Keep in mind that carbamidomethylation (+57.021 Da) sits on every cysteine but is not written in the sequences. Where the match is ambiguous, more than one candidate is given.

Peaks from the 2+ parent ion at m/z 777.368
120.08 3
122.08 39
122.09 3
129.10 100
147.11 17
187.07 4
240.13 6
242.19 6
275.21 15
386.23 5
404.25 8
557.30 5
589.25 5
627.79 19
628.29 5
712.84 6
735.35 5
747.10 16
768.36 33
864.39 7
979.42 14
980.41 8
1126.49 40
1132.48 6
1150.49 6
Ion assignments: 147.11 [y1 +K] | 275.21 [y2 +K] | 404.25 [y3 +E] | 735.35 [y6 +SED] | 864.39 [y7 +E] | 979.42 [y8 +D] | 1126.49 [y9 +F] | 627.79 [y10++ +K] | 712.84 [y12++ +GL] | 187.07 [b2 +EG] | 1150.49 [b10] | 129.10 [y1-H2O] | 386.23 [y3-H2O] | 557.30 [b5-H2O] | 1132.48 [b10-H2O] | 768.36 [parent-H2O++] | 242.19 [int(LK)] | 120.08 [immonium F]
Candidate: EGLKFDESEDEKK
Match probability: 99%
Next best: -
Modifications: none | Share of listed intensity explained: 78% | Bonds covered: 10 of 12 | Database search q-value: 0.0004 | Precursor neutral mass: 1552.721 Da | Stretches of unproven order: S8-D10

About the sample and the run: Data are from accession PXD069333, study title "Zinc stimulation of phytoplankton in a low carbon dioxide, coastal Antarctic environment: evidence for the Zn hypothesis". The sample: organism: marine phytoplankton community (marine metagenome); material: seawater particulate biomass on GFF filter; setting: coastal Antarctic surface ocean, shipboard incubation; treatment: iron. Protein cleavage by trypsin. Instrument of acquisition: Orbitrap Fusion.